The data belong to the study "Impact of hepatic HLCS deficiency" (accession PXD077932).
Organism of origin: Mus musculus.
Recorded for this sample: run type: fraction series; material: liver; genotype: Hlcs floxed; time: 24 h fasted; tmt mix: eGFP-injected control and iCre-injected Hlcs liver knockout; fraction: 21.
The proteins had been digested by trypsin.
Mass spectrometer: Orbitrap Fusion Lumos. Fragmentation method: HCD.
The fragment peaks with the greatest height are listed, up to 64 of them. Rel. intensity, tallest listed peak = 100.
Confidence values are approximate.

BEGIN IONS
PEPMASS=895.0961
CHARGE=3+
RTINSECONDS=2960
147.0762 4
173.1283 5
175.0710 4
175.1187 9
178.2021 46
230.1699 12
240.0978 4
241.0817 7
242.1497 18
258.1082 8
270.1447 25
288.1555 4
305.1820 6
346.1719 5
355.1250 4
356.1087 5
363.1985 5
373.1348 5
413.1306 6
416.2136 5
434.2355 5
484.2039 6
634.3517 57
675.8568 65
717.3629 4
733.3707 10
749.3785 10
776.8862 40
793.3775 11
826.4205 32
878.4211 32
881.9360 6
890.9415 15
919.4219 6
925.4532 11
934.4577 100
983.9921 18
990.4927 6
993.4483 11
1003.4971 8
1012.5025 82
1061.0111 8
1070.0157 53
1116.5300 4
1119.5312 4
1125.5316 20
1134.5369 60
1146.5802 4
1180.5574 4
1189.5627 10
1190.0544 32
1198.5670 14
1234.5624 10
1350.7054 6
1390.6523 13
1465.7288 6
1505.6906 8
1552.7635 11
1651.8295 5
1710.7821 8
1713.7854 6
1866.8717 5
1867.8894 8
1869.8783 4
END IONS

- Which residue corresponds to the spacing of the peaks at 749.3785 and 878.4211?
  A gap of 129.0426 fits glutamate (E), residue mass 129.0426.

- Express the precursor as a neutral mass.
  M = (m/z − 1.00728) × 3 = 2682.266 Da.

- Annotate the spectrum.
  a2 at 147.0762; b2 at 175.0710; y1 at 175.1187; tag ion at 230.1699; int. QE-H2O at 240.0978; int. IQ at 242.1497; int. QE at 258.1082; b3-H2O at 270.1447; b3 at 288.1555; y3-NH3 at 346.1719; int. QED-H2O at 355.1250; y3 at 363.1985; int. QED at 373.1348; b4 at 416.2136; y4 at 434.2355; y6 at 634.3517; y10++ at 675.8568; int. DK(tmt)DE at 717.3629; y11++ at 733.3707; y7 at 749.3785; y12++ at 776.8862; y13++ at 826.4205; y8 at 878.4211; y14-H2O++ at 881.9360; y14++ at 890.9415; y15-H2O++ at 925.4532; y15++ at 934.4577; y16++ at 983.9921; y9 at 993.4483; y17-H2O++ at 1003.4971; y17++ at 1012.5025; y18-H2O++ at 1061.0111; y18++ at 1070.0157; b19-H2O++ at 1116.5300; b19++ at 1125.5316; y19++ at 1134.5369; y20-H2O++ at 1189.5627; y20-NH3++ at 1190.0544; y20++ at 1198.5670; y10 at 1350.7054; y11 at 1465.7288; y12 at 1552.7635; y13 at 1651.8295

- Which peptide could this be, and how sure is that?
  SSIQEDGVSEVSDK(tmt)DEDSLASTR (secure, 99%)

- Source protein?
  tRNA methyltransferase 10 homolog C (Trmt10c, Q3UFY8), residues 68 to 90.

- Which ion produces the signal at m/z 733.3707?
  That's y11++ at m/z 733.3707, in other words the last 11 residues (DKDEDSLASTR), charge 2+.

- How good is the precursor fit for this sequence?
  The error is -0.2 ppm, given a calculated m/z of 895.0963.

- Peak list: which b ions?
  b2, b3, b4 and b19.